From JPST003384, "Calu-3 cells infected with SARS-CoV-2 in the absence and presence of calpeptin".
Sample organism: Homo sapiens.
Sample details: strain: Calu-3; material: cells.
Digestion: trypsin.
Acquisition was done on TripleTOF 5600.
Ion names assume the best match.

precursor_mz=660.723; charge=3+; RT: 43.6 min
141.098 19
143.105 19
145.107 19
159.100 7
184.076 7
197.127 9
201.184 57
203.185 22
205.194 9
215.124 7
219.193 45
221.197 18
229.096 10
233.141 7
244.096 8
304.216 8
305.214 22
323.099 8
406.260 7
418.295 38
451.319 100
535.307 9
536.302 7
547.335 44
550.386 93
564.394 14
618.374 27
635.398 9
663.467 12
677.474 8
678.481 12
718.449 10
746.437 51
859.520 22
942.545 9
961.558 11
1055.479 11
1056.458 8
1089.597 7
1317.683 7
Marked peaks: {"y1": 451.319, "y2": 550.386, "y3": 663.467, "b1": 418.295, "b2": 547.335, "b3": 618.374, "b4": 746.437, "b5": 859.520, "b7": 1089.597, "b9": 1317.683, "b6-H2O": 942.545, "tag ion": 305.214}
Shortlist:
1. [+304.2054]-LEAQLTENNIVK[+304.2054] [very strong, 99%]
Modifications: an iTRAQ 8-plex tag on the N-terminus and an iTRAQ 8-plex tag on K12; Calculated mass: 1979.1513 Da; Bonds covered: 9 of 11; Protein's organism: Homo sapiens; Residues whose order the peaks leave open: T6-E7